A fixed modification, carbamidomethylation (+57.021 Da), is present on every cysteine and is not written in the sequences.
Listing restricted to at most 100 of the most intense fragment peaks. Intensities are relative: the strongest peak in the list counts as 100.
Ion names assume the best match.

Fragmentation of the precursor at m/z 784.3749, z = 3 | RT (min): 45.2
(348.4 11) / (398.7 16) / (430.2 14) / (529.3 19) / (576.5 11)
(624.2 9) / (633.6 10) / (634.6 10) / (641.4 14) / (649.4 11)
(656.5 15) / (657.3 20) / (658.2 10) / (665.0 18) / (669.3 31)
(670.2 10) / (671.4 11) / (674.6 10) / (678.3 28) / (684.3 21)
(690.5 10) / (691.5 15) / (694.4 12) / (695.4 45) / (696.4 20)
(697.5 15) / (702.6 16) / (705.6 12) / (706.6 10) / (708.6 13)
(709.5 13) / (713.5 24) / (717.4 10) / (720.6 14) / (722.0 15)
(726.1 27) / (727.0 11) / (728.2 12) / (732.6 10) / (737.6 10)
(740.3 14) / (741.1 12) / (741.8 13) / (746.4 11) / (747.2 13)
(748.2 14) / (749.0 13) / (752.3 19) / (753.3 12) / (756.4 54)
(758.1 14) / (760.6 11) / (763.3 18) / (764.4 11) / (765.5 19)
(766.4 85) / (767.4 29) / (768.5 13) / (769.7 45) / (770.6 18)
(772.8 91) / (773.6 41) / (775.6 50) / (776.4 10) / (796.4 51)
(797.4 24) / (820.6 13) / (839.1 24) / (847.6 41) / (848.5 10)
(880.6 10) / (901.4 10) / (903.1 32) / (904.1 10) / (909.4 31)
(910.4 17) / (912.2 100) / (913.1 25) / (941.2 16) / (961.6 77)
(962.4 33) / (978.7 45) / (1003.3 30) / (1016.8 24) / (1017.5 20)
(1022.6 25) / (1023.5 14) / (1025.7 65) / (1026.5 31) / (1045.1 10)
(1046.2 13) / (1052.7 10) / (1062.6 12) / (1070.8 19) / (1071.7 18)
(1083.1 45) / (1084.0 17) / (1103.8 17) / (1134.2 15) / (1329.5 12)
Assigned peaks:
  430.2 b(3)
  529.3 b(4)
  576.5 y(10)(2+)
  669.3 y(12)(2+)
  695.4 y(6)
  696.4 y(6) 13C
  722.0 b(12)(2+)
  726.1 y(13)(2+)
  769.7 b(13)-18(2+)
  796.4 y(7)
  797.4 y(7) 13C
  847.6 y(15)(2+)
  901.4 b(7)
  909.4 y(8)
  910.4 y(8) 13C
  912.2 y(16)(2+)
  961.6 y(17)(2+)
  1022.6 y(9)
  1023.5 y(9) 13C
  1025.7 y(18)(2+)
  1083.1 y(19)(2+)
  1329.5 b(11)
Candidate: WDQVEQDLADELITPQGHEK 0.99
PTMs: none
Theoretical neutral mass: 2350.1077 Da
Bond coverage: 12 of 19
Neutral mass: 2350.103 Da
Peptide ends: one end was not made by the enzyme

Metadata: Sample details: run type: standard; material: synthetic tryptic peptide pool. For these measurements the instrument was Orbitrap Fusion ETD and fragmentation was done by CID. Fragment tolerance: 0.5 m/z. The sample consists of synthetic peptides.